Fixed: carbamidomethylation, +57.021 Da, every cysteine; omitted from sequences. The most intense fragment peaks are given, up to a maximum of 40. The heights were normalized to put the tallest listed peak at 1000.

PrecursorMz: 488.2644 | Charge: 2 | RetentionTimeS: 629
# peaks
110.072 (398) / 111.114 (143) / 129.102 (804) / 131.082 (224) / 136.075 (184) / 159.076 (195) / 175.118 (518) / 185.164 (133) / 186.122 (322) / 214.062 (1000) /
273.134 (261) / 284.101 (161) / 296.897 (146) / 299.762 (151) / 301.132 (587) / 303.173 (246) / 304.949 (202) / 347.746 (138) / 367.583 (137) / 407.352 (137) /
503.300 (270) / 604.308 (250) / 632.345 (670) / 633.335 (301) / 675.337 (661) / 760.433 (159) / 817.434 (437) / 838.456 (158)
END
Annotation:
175.118,y1 +R
503.300,y4 +NTI
632.345,y5 +E
760.433,y6 +K
159.076,b2 +GT
131.082,a2
Proposed peptide: GTGKENTIR
ID confidence: confident, 99%
Modified residues: none | Formula: C39H70N14O15 | Error: -0.3 ppm | Backbone bonds with an ion: 5 of 8 | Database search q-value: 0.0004 | Source protein: Chaperone protein DnaK (dnaK, P9WMJ9) | Observed mass: 974.514 Da

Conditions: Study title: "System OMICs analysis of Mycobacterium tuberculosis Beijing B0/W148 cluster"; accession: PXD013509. Sample: Mycobacterium tuberculosis. Proteogenomic and multi-omics characterisation of Mycobacterium tuberculosis strain RUS_B0, a representative of the Beijing B0/W148 cluster, compared with reference strain H37Rv. Label-free proteomics of cultured cells was combined with genome and RNA-seq data to find expression differences, correct gene start sites and identify new genes; the H37Rv proteome came from a separate dataset. Experimental condition: material: cells; medium: Middlebrook 7H9 with OADC; extract: whole-cell lysate, in-gel trypsin digest. The proteins underwent trypsin digestion. Instrument of acquisition: Q Exactive.